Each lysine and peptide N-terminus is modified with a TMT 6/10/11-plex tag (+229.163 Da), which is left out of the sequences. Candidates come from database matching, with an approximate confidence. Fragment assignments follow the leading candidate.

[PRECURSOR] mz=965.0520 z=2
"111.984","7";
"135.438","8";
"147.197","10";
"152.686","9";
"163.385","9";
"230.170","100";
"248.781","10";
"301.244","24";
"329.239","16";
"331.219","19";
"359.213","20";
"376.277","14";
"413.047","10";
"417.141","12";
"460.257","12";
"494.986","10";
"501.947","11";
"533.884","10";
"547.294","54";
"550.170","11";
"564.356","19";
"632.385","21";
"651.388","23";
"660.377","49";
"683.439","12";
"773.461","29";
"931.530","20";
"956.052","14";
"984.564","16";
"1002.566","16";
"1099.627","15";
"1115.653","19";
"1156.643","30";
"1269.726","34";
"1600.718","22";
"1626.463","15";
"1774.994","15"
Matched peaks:
m/z 230.17: tag ion
m/z 331.22: a1
m/z 359.21: b1
m/z 376.28: y1
m/z 460.26: b2
m/z 547.29: b3
m/z 564.36: y3
m/z 632.39: a4
m/z 651.39: y4
m/z 660.38: b4
m/z 773.46: b5
m/z 931.53: b7
m/z 956.05: p-H2O++
m/z 984.56: b8-H2O
m/z 1002.57: b8
m/z 1099.63: y8
m/z 1115.65: b9
m/z 1156.64: y9
m/z 1269.73: y10
Peptide: ETSIIGTALYSSTK
P(correct): 0.99
Mods: only the fixed ones
Molecular formula: C80[13C]8H147N17[15N]2O28
Calculated mass: 1928.0872 Da
Precursor error: +1.2 ppm
Intensity explained: 70%
Cleavages seen: 12 of 13
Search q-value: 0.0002
Observed mass: 1928.089 Da
Order not shown by the fragments: S12-T13

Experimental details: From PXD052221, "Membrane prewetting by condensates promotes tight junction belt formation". Species sampled: Canis lupus familiaris. The sample: strain: MDCK-II. The proteins had been digested by trypsin. Instrument of acquisition: Orbitrap Fusion Lumos.